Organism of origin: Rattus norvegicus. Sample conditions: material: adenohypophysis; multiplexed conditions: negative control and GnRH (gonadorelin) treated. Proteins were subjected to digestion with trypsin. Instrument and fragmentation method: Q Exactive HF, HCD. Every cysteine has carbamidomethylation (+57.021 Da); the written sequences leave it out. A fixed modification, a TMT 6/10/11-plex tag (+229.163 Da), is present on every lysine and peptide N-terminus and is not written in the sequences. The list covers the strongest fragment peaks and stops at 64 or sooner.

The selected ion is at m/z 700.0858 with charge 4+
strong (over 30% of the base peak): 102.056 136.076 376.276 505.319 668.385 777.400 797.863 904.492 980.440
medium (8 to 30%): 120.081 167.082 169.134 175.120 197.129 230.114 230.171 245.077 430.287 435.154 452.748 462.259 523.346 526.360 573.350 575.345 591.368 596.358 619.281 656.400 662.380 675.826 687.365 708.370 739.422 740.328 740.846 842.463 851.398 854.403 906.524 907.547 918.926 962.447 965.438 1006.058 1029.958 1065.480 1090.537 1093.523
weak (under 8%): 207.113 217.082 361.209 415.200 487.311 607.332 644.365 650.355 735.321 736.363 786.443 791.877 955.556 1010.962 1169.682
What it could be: no peptide assigned